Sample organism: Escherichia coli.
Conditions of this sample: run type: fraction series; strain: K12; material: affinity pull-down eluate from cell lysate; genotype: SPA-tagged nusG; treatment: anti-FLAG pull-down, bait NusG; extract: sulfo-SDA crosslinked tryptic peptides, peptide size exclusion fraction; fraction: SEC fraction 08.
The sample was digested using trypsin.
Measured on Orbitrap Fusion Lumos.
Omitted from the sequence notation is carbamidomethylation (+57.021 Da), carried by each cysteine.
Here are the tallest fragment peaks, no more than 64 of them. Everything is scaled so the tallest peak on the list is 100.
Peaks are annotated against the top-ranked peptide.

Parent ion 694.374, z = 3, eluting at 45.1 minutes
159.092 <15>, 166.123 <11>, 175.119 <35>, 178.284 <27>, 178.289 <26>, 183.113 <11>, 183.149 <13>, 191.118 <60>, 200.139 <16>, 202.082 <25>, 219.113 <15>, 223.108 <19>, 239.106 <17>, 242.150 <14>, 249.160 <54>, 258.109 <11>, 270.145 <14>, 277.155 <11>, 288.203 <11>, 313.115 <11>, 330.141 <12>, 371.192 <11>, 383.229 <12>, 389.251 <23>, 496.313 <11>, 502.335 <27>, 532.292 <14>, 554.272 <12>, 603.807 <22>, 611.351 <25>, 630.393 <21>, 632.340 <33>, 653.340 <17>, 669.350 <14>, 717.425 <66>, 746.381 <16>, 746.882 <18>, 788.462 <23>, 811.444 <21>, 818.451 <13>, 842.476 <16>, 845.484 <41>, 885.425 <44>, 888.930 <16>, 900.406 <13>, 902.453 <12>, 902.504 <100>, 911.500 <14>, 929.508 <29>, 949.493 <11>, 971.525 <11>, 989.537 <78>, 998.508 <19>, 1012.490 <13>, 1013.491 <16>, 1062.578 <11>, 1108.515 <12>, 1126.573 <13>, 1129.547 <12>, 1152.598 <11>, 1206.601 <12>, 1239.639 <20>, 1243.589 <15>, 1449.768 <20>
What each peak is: 175.119: y1+; 191.118: a2+; 202.082: internal SGG; 219.113: b2+; 242.150: internal QL; 288.203: y2+; 389.251: y3+; 502.335: y4+; 630.393: y5+; 632.340: b6+; 717.425: y6+; 788.462: y7+; 842.476: b8+; 845.484: y8+; 902.504: y9+; 911.500: b9-H2O+; 929.508: b9+; 971.525: y10-H2O+; 989.537: y10+; 1152.598: y11+; 1239.639: y12+; 1449.768: y14+
Suggested sequence: AFDGKLPISYSGGASQLTIR (confidence 99%)
Monoisotopic mass: 2080.0953 Da
Protein: Putative oxidoreductase YgfK (ygfK, Q8XD75)
Location: 354-373
Organism: Escherichia coli
Observed mass: 2080.100 Da